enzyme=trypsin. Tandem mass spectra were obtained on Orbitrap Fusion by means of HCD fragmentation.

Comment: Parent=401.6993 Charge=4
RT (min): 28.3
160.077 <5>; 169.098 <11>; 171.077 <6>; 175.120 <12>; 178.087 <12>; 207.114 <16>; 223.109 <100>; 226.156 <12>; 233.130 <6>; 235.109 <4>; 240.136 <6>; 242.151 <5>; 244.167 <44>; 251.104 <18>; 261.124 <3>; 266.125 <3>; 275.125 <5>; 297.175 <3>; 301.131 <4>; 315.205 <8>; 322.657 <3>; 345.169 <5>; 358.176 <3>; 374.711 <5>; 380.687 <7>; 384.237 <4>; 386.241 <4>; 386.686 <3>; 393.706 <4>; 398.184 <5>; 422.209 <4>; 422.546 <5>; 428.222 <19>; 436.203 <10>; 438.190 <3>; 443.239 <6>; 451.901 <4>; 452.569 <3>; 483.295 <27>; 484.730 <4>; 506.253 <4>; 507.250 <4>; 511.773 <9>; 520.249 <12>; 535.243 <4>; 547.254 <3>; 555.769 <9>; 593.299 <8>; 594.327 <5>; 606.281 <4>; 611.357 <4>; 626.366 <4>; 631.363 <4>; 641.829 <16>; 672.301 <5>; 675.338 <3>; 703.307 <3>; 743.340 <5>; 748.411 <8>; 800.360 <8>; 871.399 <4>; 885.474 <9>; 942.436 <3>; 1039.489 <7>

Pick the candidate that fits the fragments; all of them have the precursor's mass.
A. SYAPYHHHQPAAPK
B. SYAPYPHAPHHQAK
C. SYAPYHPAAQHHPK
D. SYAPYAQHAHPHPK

Option A.

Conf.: 99%
Labelled peaks: 244.17 y2, 315.21 y3, 386.24 y4, 483.30 y5, 242.15 y5^2+, 611.36 y6, 748.41 y7, 374.71 y7^2+, 885.47 y8, 443.24 y8^2+, 511.77 y9^2+, 593.30 y10^2+, 641.83 y11^2+, 428.22 y11^3+, 451.90 y12^3+, 506.25 y13^3+, 251.10 b2, 226.16 y2-H2O, 594.33 y6-NH3, 672.30 b12-NH3^2+, 223.11 a2, 169.10 internal AP, 207.11 internal YA-CO, 233.13 internal PY-CO, 235.11 internal YA, 240.14 internal PAA, 261.12 internal PY, 266.13 internal HQ, 275.13 internal HH, 301.13 internal YH, 398.18 internal PYH, 438.19 internal YHH, 535.24 internal PYHH, 800.36 internal PYHHHQ